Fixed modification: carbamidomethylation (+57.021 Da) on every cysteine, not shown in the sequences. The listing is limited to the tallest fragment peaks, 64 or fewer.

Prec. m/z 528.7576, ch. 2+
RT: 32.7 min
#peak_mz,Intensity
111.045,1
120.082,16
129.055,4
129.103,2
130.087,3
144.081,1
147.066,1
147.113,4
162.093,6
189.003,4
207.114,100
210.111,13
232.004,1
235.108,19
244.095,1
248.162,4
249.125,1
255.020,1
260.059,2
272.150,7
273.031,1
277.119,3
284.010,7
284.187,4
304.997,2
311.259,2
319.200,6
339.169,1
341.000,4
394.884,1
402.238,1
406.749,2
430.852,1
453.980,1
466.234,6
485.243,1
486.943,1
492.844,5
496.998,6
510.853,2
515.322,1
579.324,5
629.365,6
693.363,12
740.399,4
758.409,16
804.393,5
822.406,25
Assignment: SFENLM[Oxidation]ATK
Estimated confidence: firm, 99%
Chemical formula: C45H73N11O16S; Precursor error: +4.6 ppm; Explained intensity: 73%; Protein match: Regulator of G-protein signaling 13 (RGS13, O14921); Protein positions: 34-42; Protein's organism: Homo sapiens; Measured neutral mass: 1055.501 Da; Order not fixed by the main ion series: none
Peak annotations: {"imm. F": 120.082, "y1-H2O": 129.103, "y1-NH3": 130.087, "y1": 147.113, "a2": 207.114, "b2": 235.108, "internal EN": 244.095, "y2": 248.162, "internal FE-CO": 249.125, "internal FE": 277.119, "y3": 319.200, "y4-CH4SO": 402.238, "y4": 466.234, "y8++": 485.243, "y5-CH4SO": 515.322, "y5": 579.324, "y6-CH4SO": 629.365, "y6": 693.363, "y7-CH4SO": 758.409, "y7-H2O": 804.393, "y7": 822.406}

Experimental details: Sample: Homo sapiens. Ions fragmented via HCD.